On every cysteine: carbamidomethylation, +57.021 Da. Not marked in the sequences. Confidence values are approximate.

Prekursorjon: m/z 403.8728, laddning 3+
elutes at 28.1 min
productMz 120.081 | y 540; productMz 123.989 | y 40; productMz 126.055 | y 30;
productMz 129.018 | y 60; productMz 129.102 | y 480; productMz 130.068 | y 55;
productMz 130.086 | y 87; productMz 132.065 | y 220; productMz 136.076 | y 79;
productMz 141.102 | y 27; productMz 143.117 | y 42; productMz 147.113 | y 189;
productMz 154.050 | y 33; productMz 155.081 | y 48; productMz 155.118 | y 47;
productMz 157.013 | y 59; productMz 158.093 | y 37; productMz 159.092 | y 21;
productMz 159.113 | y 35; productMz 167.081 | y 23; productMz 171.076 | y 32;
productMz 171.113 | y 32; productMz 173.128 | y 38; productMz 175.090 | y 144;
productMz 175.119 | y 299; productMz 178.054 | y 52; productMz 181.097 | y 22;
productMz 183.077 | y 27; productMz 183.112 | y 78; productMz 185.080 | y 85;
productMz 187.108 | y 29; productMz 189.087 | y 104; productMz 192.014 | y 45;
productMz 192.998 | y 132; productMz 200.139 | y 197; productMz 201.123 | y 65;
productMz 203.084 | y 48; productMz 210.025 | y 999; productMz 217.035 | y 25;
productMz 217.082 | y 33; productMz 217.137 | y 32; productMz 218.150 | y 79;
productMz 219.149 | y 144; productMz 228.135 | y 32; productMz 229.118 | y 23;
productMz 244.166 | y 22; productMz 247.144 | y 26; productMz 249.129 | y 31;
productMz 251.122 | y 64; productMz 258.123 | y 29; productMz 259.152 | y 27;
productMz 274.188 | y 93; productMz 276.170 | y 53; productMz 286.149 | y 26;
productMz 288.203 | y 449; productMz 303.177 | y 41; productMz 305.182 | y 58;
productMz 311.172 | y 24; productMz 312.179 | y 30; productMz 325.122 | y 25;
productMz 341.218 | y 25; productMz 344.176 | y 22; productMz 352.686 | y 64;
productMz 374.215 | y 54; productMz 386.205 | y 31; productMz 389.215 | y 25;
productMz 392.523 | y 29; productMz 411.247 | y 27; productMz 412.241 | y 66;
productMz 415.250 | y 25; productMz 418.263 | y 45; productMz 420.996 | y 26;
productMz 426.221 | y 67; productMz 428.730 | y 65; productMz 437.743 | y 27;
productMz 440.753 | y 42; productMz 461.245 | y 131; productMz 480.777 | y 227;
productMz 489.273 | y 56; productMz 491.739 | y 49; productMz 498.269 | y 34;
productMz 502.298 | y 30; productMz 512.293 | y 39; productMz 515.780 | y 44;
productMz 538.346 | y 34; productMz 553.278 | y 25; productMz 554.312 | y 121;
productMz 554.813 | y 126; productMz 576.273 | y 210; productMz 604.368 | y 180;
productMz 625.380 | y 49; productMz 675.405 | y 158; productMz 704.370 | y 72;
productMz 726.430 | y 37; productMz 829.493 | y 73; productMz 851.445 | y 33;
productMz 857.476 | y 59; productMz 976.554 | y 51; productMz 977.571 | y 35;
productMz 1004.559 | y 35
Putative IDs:
1. NLMFKDSAQR (secure)
Modifications: none
Molecular formula: C51H84N16O16S
Monoisotopic mass: 1208.5972 Da
Precursor mass error: -0.5 ppm
Share of listed intensity explained: 22%
Cleavages seen: 8 of 9
Ions assigned: 120.08: F immonium; 158.09: y1-NH3; 175.12: y1; 200.14: a2; 228.14: b2; 286.15: y2-NH3; 303.18: y2; 344.18: y6-NH3++; 352.69: y6++; 374.22: y3; 426.22: y7++; 461.25: y4; 491.74: y8++; 576.27: y5; 704.37: y6; 851.45: y7
Another precursor seems to contribute: MASVLSAK/2 at m/z 403.73, with 147.11: y1; 203.08: b2; 218.15: y2; 305.18: y3; 418.26: y4; 604.37: y6; 675.41: y7

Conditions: The biological source of the sample is Dicentrarchus labrax. Proteolysis was carried out with trypsin. Mass spectrometer used: Orbitrap Exploris 480.